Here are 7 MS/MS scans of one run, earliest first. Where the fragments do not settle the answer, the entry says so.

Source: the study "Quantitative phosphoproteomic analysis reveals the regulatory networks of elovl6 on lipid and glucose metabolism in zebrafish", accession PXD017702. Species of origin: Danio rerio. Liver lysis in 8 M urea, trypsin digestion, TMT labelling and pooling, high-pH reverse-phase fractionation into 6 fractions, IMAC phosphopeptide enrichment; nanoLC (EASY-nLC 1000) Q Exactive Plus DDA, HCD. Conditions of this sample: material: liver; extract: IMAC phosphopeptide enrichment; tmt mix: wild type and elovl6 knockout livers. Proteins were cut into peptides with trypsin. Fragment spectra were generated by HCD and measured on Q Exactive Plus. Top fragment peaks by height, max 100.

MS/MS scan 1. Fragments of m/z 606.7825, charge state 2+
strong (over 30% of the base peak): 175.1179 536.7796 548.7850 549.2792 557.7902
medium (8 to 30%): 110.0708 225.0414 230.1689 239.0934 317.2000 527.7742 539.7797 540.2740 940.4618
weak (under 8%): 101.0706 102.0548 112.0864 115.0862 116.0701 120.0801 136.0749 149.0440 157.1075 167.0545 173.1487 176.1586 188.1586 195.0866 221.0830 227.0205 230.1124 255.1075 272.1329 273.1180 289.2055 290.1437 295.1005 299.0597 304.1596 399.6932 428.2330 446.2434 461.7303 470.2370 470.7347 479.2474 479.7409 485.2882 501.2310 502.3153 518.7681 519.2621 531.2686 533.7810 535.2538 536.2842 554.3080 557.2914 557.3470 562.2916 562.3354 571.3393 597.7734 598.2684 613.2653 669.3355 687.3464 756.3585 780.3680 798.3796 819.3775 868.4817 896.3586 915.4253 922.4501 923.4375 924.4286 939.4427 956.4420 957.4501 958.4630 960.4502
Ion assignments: {"y1": 175.1179, "y2": 290.1437, "y3": 446.2434, "y7": 896.3586, "b1": 317.2000, "b3": 485.2882, "y1-H2O": 157.1075, "y2-H2O": 272.1329, "y2-NH3": 273.1180, "y3-H2O": 428.2330, "y7-H3PO4": 798.3796, "y7-H3PO4++": 399.6932, "b4-H3PO4": 554.3080, "b5-H3PO4": 669.3355, "b7-H3PO4": 940.4618, "b7-H3PO4++": 470.7347, "a1": 289.2055, "parent-H3PO4++": 557.7902, "parent-H2O++": 597.7734, "parent-NH3++": 598.2684, "R-NH3 immonium": 112.0864, "whole tag": 230.1689}
Possible identities:
- [TMT6plex]-SPAS[Phospho]DRDR | 0.99
Monoisotopic mass: 1211.5499 Da
Precursor error: +0.5 ppm
Neutral mass: 1211.550 Da
Order taken from the database: P2-A3, S4-D5

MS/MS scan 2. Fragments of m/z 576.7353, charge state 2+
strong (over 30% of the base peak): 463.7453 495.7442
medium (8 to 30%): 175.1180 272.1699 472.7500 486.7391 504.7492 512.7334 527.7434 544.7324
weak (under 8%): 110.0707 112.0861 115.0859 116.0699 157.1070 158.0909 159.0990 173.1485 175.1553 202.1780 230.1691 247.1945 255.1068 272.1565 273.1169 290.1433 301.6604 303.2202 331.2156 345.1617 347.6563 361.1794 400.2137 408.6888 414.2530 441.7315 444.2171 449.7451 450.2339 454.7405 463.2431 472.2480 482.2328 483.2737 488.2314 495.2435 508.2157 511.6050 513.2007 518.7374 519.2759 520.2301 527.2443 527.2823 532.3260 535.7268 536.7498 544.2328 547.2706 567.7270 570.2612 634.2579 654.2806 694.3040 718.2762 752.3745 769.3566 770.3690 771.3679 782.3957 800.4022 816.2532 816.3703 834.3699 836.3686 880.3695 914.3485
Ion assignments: {"y1": 175.1180, "y2": 290.1433, "y3": 361.1794, "y4": 508.2157, "b1": 331.2156, "y1-H2O": 157.1070, "y1-NH3": 158.0909, "y2-NH3": 273.1169, "y4-CH4SO": 444.2171, "b2-CH4SO": 414.2530, "b3-H3PO4": 547.2706, "b4-H3PO4": 694.3040, "b6-H3PO4": 880.3695, "b6-CH4SO": 914.3485, "a1": 303.2202, "parent-H3PO4++": 527.7434, "parent-CH4SO++": 544.7324, "parent-H2O++": 567.7270, "R-NH3 immonium": 112.0861, "whole tag": 230.1691}
Possible identities:
- [TMT6plex]-TM[Oxidation]S[Phospho]M[Oxidation]ADR | 0.98
Monoisotopic mass: 1151.4555 Da
Precursor error: +0.5 ppm
Neutral mass: 1151.456 Da
Order taken from the database: M2-S3

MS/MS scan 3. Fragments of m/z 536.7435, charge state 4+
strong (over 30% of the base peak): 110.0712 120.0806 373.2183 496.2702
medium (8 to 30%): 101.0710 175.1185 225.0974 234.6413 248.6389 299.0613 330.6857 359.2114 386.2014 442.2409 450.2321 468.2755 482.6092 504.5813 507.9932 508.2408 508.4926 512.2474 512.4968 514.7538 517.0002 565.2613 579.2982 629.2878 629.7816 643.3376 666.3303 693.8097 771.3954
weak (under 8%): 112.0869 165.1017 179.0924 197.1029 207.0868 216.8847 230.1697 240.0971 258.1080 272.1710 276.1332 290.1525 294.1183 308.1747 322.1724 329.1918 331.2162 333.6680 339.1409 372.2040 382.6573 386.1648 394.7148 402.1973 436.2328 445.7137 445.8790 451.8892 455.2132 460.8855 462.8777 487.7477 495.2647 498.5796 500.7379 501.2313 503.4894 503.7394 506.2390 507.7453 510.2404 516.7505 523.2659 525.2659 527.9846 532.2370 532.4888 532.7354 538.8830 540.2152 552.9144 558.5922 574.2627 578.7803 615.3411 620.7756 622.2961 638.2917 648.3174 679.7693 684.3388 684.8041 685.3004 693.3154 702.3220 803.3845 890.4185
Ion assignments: {"y1": 175.1185, "y3": 373.2183, "y4": 540.2152, "y5++": 339.1409, "y6++": 382.6573, "b1": 359.2114, "b2": 496.2702, "b2++": 248.6389, "b3": 643.3376, "b3++": 322.1724, "b4": 771.3954, "b4++": 386.2014, "b5++": 450.2321, "b6++": 514.7538, "b7++": 578.7803, "b8++": 622.2961, "b9+++": 460.8855, "y4-H3PO4": 442.2409, "y5-H3PO4": 579.2982, "y5-H3PO4++": 290.1525, "y6-H3PO4": 666.3303, "y6-H3PO4++": 333.6680, "y7-H3PO4": 803.3845, "y7-H3PO4++": 402.1973, "y8-H3PO4": 890.4185, "y8-H3PO4++": 445.7137, "y10-H3PO4++": 574.2627, "y11-H3PO4++": 638.2917, "y12-H3PO4++": 702.3220, "b6-NH3++": 506.2390, "a1": 331.2162, "a2": 468.2755, "a3": 615.3411, "parent-H3PO4++++": 512.2474, "parent-H2O++++": 532.2370, "parent-NH3++++": 532.4888, "internal SH-CO": 197.1029, "internal SH-H2O": 207.0868, "internal SH": 225.0974, "internal QE-H2O": 240.0971, "internal QE": 258.1080, "internal FQ": 276.1332, "internal QQE": 386.1648, "Q immonium": 101.0710, "H immonium": 110.0712, "R-NH3 immonium": 112.0869, "F immonium": 120.0806, "whole tag": 230.1697, "parent-H3PO4++++ isotope": 512.4968, "parent-NH3++++ isotope": 532.7354}
Possible identities:
- [TMT6plex]-EHFQQEQSHSHS[Phospho]PTR | 0.99
Monoisotopic mass: 2142.9435 Da
Precursor error: +0.6 ppm
Neutral mass: 2142.945 Da
Order taken from the database: P13-T14

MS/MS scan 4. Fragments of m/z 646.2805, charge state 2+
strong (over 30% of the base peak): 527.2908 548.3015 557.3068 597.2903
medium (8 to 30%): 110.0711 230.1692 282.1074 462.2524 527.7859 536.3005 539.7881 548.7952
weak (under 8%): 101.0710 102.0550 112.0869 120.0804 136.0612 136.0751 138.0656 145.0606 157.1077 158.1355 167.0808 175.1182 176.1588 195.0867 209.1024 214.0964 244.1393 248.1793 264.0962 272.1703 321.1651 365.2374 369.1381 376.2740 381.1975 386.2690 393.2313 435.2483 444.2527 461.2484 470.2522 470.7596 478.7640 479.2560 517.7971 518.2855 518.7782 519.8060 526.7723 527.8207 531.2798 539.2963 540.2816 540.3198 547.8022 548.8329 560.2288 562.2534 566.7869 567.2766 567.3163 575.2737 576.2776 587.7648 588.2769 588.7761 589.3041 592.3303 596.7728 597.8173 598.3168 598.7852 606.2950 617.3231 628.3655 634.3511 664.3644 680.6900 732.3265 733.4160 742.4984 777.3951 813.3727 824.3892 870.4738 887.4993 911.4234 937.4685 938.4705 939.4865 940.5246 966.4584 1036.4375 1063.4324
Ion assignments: {"y1": 175.1182, "y5": 732.3265, "b1": 393.2313, "b2": 560.2288, "y1-H2O": 157.1077, "y2-H3PO4": 244.1393, "y3-H3PO4": 381.1975, "y5-H3PO4": 634.3511, "b2-H3PO4": 462.2524, "a1": 365.2374, "parent-H3PO4++": 597.2903, "H immonium": 110.0711, "R-NH3 immonium": 112.0869, "Y immonium": 136.0751, "whole tag": 230.1692}
Possible identities:
- [TMT6plex]-YS[Phospho]PRHS[Phospho]R | 0.99
Monoisotopic mass: 1290.5474 Da
Precursor error: -0.8 ppm
Neutral mass: 1290.546 Da
Order taken from the database: P3-S6

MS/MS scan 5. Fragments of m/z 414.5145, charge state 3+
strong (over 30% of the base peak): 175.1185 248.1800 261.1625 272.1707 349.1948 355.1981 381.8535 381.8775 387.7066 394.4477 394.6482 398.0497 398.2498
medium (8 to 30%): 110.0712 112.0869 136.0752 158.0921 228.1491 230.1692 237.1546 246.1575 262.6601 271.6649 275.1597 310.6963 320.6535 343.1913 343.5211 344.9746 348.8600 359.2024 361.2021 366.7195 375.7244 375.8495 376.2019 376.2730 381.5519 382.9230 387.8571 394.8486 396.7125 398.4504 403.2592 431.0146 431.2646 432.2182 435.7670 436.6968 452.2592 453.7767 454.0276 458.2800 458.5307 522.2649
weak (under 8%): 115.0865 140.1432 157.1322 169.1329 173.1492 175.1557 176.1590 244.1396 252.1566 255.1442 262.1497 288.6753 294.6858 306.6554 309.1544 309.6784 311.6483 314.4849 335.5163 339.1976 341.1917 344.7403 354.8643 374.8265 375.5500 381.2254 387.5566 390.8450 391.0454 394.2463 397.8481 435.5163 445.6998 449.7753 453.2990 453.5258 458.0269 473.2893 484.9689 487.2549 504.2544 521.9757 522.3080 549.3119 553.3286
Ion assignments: {"y1": 175.1185, "y2": 272.1707, "b2++": 237.1546, "b3++": 320.6535, "y1-NH3": 158.0921, "y2-NH3": 255.1442, "y3-H3PO4": 341.1917, "y4-H3PO4": 504.2544, "b2-H2O++": 228.1491, "b3-H3PO4++": 271.6649, "b3-H2O++": 311.6483, "b5-H3PO4++": 436.6968, "parent-H3PO4+++": 381.8535, "R-NH3 immonium": 112.0869, "Y immonium": 136.0752, "whole tag": 230.1692}
Possible identities:
- [TMT6plex]-SRS[Phospho]YS[Phospho]PR | 0.35
- [TMT6plex]-S[Phospho]RS[Phospho]YSPR | 0.30
- [TMT6plex]-S[Phospho]RSYS[Phospho]PR | 0.30
Positional isomers that this scan does not fully resolve.
Neutral mass: 1240.522 Da

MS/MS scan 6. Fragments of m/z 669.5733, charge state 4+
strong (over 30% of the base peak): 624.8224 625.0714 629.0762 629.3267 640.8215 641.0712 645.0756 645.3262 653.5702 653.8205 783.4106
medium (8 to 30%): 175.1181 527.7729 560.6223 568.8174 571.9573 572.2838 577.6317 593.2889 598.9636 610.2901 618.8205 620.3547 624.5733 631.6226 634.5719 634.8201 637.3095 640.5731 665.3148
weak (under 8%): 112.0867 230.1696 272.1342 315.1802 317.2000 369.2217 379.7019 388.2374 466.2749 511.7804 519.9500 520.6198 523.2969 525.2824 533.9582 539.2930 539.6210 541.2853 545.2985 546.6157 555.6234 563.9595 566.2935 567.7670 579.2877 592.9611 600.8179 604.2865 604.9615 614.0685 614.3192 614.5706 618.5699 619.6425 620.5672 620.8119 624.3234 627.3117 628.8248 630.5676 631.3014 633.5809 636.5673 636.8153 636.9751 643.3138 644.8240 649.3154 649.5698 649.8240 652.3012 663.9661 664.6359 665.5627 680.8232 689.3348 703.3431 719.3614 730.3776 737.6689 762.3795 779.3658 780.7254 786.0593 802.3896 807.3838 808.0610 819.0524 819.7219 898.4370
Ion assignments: {"y1": 175.1181, "y3": 369.2217, "y4": 466.2749, "y5": 523.2969, "y7": 783.4106, "y8": 898.4370, "y9++": 527.7729, "b1": 317.2000, "b2": 388.2374, "b15+++": 631.6226, "b13-H3PO4++": 762.3795, "parent-H3PO4++++": 645.0756, "parent-CH4SO++++": 653.5702, "parent-NH3++++": 665.3148, "R-NH3 immonium": 112.0867, "whole tag": 230.1696, "parent-H3PO4++++ isotope": 645.3262, "parent-CH4SO++++ isotope": 653.8205, "parent-NH3++++ isotope": 665.5627}
Possible identities:
- [TMT6plex]-SAPS[Phospho]GPM[Oxidation]GRPSRDRDPYGPPPR | 0.75
- [TMT6plex]-SAPSGPM[Oxidation]GRPS[Phospho]RDRDPYGPPPR | 0.25
Positional isomers that this scan does not fully resolve.
Neutral mass: 2674.264 Da

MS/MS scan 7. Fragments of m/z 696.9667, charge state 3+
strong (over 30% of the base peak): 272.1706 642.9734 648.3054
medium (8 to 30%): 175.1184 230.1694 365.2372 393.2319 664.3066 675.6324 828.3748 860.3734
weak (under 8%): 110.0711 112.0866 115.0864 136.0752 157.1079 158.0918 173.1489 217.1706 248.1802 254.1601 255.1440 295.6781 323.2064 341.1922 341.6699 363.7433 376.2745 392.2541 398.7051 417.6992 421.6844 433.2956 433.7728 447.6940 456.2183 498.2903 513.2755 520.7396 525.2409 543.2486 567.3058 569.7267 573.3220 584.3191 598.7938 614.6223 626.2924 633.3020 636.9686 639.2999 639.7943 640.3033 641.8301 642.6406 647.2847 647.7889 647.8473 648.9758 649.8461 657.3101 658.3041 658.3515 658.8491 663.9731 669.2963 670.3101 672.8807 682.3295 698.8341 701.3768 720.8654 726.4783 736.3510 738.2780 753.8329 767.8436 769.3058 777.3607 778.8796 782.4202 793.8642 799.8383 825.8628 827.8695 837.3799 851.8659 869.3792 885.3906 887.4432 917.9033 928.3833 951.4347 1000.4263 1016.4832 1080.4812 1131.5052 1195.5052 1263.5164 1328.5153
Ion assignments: {"y1": 175.1184, "y2": 272.1706, "y6": 738.2780, "y7++": 447.6940, "y9++": 569.7267, "b1": 393.2319, "b6": 951.4347, "b7": 1080.4812, "b8": 1195.5052, "b12++": 825.8628, "y1-H2O": 157.1079, "y1-NH3": 158.0918, "y2-H2O": 254.1601, "y2-NH3": 255.1440, "y3-H3PO4": 341.1922, "y4-H3PO4": 456.2183, "y5-H3PO4": 543.2486, "y6-H3PO4": 640.3033, "y7-H3PO4++": 398.7051, "y9-H3PO4++": 520.7396, "y14-H3PO4++": 799.8383, "b3-CH4SO": 573.3220, "b4-CH4SO": 701.3768, "b6-CH4SO": 887.4432, "b7-CH4SO": 1016.4832, "b8-CH4SO": 1131.5052, "b13-H3PO4++": 860.3734, "a1": 365.2372, "parent-H3PO4+++": 664.3066, "parent-CH4SO+++": 675.6324, "R-NH3 immonium": 112.0866, "Y immonium": 136.0752, "whole tag": 230.1694}
Possible identities:
- [TMT6plex]-YPM[Oxidation]QADEDRPSDS[Phospho]PR | 0.99
Monoisotopic mass: 2087.8822 Da
Precursor error: -1.9 ppm
Neutral mass: 2087.878 Da
Order taken from the database: P2-D6, P10-D12